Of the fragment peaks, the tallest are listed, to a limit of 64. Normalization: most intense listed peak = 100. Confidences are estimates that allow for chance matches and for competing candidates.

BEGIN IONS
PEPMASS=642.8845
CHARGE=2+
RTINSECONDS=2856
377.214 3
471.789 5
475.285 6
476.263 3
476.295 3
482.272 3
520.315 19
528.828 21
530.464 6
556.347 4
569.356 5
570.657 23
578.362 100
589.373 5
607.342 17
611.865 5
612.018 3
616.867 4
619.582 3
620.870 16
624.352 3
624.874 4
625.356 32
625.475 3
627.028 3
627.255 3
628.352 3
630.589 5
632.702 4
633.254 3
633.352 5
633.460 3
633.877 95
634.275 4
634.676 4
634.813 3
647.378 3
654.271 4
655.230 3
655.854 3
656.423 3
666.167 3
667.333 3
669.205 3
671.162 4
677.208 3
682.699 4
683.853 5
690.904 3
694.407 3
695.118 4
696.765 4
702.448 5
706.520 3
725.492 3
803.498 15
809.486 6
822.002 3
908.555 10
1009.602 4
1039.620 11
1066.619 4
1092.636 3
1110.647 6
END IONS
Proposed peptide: EVPRTIIVTTR
ID confidence: 99%
PTMs: none; Molecular formula: C56H101N17O17; Share of listed intensity explained: 56%; Bonds covered: 8 of 10; Species: Homo sapiens; Order not fixed by the main ion series: P3-R4
Interpreted peaks:
377.214 y3
471.789 y8-NH3++
482.272 b4
520.315 y9-NH3++
528.828 y9++
569.356 y10-H2O++
578.362 y10++
633.877 parent-H2O++
702.448 y6
803.498 y7
809.486 b7
908.555 b8
1009.602 b9
1039.620 y9-NH3
1092.636 b10-H2O
1110.647 b10

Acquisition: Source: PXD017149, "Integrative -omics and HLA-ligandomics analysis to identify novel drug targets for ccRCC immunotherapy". The sample was sourced from Homo sapiens. The sample: material: tumor tissue; clinical group: clear cell renal cell carcinoma; extract: HLA class I peptides (W6/32 immunoprecipitation). A protease was not used on the sample before the peptides were measured. Data were collected with CID fragmentation on LTQ Orbitrap.